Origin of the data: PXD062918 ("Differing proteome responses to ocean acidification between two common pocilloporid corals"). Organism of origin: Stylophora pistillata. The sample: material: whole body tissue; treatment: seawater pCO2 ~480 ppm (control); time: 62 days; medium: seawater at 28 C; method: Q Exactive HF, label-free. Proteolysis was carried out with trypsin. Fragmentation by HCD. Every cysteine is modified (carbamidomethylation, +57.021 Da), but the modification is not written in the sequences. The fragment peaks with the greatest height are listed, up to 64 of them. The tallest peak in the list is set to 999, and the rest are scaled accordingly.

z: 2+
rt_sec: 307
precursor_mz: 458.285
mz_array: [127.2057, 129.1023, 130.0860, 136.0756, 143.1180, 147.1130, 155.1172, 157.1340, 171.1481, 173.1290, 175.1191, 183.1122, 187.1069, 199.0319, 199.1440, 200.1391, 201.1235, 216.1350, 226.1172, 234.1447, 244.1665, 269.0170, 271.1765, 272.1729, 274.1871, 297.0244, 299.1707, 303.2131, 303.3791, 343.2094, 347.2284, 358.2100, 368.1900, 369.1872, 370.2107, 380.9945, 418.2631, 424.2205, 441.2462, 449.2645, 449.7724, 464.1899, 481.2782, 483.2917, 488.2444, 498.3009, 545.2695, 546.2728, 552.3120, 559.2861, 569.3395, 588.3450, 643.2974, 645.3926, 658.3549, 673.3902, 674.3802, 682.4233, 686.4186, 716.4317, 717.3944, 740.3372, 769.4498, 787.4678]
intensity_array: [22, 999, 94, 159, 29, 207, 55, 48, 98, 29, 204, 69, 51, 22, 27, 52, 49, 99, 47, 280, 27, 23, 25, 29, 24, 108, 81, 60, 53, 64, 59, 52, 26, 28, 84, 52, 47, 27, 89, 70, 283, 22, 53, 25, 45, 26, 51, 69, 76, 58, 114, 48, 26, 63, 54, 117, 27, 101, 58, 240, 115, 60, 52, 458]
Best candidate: KAANLAISK (99%)
Backbone bonds with an ion: 7 of 8
Protein: T-complex protein 1 subunit eta (CCT7, A0A2B4S9N7)
Protein positions: 127-135
Order not fixed by the main ion series: N4-L5
Annotated peaks: {"y1-H2O": 129.1023, "y1-NH3": 130.0860, "y1": 147.1130, "b2-NH3": 183.1122, "b2": 200.1391, "y4-NH3++": 201.1235, "y2-H2O": 216.1350, "y2": 234.1447, "b3": 271.1765, "int(ANL)": 299.1707, "y3": 347.2284, "b4-NH3": 368.1900, "int(AANL)": 370.2107, "y4": 418.2631, "precursor-NH3++": 449.7724, "b5-NH3": 481.2782, "b5": 498.3009, "b6-NH3": 552.3120, "b6": 569.3395, "y6": 645.3926, "b7": 682.4233, "y7": 716.4317, "b8": 769.4498, "y8": 787.4678}